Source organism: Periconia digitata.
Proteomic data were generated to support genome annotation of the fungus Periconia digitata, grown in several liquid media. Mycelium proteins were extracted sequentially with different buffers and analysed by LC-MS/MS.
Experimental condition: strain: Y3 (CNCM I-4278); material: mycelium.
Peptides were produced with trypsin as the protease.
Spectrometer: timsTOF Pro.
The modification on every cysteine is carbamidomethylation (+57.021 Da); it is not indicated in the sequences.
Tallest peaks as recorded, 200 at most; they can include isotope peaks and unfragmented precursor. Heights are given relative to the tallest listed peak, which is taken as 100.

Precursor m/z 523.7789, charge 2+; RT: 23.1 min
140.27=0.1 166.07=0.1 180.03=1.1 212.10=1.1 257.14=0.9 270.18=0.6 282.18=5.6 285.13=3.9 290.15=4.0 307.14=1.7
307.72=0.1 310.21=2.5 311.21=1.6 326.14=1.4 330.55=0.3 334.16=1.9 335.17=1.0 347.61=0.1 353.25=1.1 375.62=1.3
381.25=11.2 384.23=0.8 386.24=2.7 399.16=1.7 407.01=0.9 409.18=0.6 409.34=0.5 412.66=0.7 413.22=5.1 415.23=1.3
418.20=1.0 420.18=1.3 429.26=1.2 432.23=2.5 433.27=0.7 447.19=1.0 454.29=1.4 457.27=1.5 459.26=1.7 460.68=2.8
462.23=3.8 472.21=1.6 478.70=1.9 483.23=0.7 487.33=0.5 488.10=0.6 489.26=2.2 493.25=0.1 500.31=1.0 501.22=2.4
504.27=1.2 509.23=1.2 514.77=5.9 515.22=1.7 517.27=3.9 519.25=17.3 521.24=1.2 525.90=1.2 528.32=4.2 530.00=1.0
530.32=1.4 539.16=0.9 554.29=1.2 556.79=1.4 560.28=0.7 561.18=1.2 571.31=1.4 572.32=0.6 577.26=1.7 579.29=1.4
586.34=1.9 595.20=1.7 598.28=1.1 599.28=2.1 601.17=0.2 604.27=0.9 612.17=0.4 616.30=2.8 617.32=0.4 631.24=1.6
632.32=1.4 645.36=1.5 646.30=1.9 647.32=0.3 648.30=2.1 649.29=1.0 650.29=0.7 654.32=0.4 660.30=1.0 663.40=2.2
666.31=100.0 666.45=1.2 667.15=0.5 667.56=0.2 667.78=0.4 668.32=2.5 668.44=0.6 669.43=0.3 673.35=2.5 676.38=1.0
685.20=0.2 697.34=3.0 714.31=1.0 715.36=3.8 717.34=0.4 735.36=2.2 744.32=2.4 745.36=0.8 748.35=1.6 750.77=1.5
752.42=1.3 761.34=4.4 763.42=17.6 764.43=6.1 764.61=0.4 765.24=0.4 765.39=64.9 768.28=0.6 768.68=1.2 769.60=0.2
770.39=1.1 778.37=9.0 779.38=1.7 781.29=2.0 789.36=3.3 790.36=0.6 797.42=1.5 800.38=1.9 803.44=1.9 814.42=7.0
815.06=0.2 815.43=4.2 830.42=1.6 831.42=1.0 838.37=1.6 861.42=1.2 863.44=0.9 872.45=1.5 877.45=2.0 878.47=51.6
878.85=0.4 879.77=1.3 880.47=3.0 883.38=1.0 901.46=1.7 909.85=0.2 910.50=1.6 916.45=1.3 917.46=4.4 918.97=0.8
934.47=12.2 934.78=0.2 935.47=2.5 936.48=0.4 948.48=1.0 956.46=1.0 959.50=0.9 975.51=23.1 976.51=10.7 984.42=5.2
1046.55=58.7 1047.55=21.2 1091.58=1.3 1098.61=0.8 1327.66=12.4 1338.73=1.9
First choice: APLVFGTADR, very strong
Molecular formula: C47H75N13O14; Calculated monoisotopic mass: 1045.5556 Da; Precursor error: -11.8 ppm; Bond coverage: 7 of 9; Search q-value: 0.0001; Taxon: Periconia digitata; Measured neutral mass: 1045.543 Da; Order not shown by the fragments: T7-D9
Fragment ions: y4 462.23 | y5 519.25 | y6 666.31 | y7 765.39 | y8 878.47 | y9 975.51 | b3 282.18 | b4 381.25 | b5 528.32 | b9 872.45 | y6-H2O 648.30 | y6-NH3 649.29 | y7-NH3 748.35 | a4 353.25 | prec-H2O(2+) 514.77 | prec 1046.55 | int PLV 310.21 | int PLVF 457.27 | y6-NH3 M+1 650.29 | y9 M+1 976.51 | prec M+1 1047.55